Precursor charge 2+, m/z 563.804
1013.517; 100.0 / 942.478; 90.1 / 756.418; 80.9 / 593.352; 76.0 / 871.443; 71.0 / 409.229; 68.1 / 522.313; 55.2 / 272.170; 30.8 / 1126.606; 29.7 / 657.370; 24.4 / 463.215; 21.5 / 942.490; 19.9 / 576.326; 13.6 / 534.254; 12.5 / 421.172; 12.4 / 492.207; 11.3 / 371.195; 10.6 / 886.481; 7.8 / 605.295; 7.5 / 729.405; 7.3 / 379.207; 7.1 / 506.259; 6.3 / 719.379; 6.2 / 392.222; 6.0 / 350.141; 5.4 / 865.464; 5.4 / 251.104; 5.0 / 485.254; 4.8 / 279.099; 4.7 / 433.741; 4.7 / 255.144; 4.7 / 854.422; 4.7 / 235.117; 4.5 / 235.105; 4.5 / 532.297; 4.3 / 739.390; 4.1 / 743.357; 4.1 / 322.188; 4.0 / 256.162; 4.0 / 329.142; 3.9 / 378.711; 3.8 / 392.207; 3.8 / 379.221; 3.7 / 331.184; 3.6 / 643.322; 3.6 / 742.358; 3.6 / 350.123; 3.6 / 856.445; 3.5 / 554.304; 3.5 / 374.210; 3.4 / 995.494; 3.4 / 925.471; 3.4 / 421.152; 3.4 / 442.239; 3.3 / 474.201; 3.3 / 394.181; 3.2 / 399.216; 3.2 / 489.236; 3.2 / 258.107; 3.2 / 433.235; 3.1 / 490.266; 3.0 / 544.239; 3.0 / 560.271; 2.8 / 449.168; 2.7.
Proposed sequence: IAADYAIHPR [0.99]
Elemental formula: C51H79N15O14; Share of listed intensity explained: 78%; Source protein: dTDP-4-dehydrorhamnose reductase (CCNA_01198, A0A0H3C6R2); Protein positions: 271-280; Species: Caulobacter vibrioides; Residues whose order the peaks leave open: P9-R10
Ion assignments: 272.170 is y2, 409.229 is y3, 522.313 is y4, 593.352 is y5, 756.418 is y6, 378.711 is y6++, 871.443 is y7, 942.478 is y8, 1013.517 is y9, 256.162 is b3, 371.195 is b4, 534.254 is b5, 605.295 is b6, 255.144 is y2-NH3, 392.207 is y3-NH3, 576.326 is y5-NH3, 739.390 is y6-NH3, 854.422 is y7-NH3, 995.494 is y9-H2O, 506.259 is a5, 1126.606 is precursor, 235.105 is internal YA, 235.117 is internal HP, 251.104 is internal DY-CO, 258.107 is internal AAD, 279.099 is internal DY, 322.188 is internal AIH, 421.172 is internal AADY, 485.254 is internal YAIH

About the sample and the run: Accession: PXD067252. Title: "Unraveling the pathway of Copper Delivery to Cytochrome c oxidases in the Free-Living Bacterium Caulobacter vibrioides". Sample source (organism): Caulobacter vibrioides NA1000. Experimental condition: strain: NA1000; material: whole cells. The digest was prepared with trypsin. Run on timsTOF Pro.